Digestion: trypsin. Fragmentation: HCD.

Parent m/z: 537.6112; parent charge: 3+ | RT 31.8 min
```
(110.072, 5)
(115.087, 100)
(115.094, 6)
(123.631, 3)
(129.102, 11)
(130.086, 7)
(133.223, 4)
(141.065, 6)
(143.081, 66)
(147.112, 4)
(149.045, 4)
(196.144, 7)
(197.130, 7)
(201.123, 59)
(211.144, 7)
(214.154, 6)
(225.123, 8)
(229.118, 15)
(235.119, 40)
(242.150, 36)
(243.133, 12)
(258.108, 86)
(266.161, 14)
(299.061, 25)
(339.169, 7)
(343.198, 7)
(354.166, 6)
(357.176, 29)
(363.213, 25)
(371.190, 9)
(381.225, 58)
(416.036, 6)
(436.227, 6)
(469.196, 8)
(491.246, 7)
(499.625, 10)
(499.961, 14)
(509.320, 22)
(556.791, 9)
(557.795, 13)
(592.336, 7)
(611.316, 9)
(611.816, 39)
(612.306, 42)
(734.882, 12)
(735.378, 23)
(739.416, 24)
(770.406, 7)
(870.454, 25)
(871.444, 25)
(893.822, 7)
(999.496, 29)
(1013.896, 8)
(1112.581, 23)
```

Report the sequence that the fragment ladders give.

The precursor ion at m/z 537.6112 carries charge 3+, so its neutral mass is 1609.812 Da.

For the y series, read from the C-terminus and start from water plus a proton (19.018):
y1 147.112: +128.094 = K
y3 381.225: +234.113 = maybe A + Y, or F + S, or H + P; order not shown
y4 509.320: +128.095 = K
y6 739.416: +230.096 = maybe E + T, or M + V; order not shown
y7 870.454: +131.038 = M
y8 999.496: +129.042 = E
y9 1112.581: +113.085 = L/I
MH+ minus the last y ion: 498.24 = an open gap

b ladder, read from the N-terminal end, beginning with a proton (1.007):
b2 143.081: +142.074 = maybe A + A
b3 258.108: +115.027 = D
b4 371.190: +113.082 = L/I

Joining the ladders at b 371.190 and y 1112.581: 128.06 = Q

Putting the steps together: <142.074>DLQLEM<230.096>K<234.113>K. This is not a full sequence. L = Leu or Ile.

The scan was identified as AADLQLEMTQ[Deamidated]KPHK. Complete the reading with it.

AA accounts for the 142.074 gap (calc. 142.074).
TQ[Deamidated] accounts for the 230.096 gap (calc. 230.090).
PH accounts for the 234.113 gap (calc. 234.112).
Calculated mass 1609.813 Da; observed 1609.812 Da.

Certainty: 99%
Peak annotations: 110.072 Imm-H, 115.087 a2, 129.102 y1-H2O, 130.086 y1-NH3, 143.081 b2, 147.112 y1, 201.123 internal-DL-CO, 214.154 internal-LQ-CO, 225.123 internal-LE-H2O, 229.118 internal-DL, 235.119 internal-PH, 242.150 internal-LQ, 243.133 internal-LE, 258.108 b3, 266.161 y2-H2O, 343.198 a4, 357.176 internal-DLQ, 363.213 y3-H2O, 371.190 b4, 381.225 y3, 491.246 y8-H2O²⁺, 509.320 y4, 556.791 y9²⁺, 611.816 y10-H2O²⁺, 612.306 y10-NH3²⁺, 734.882 y12²⁺, 739.416 y6, 770.406 y13²⁺, 870.454 y7, 999.496 y8, 1112.581 y9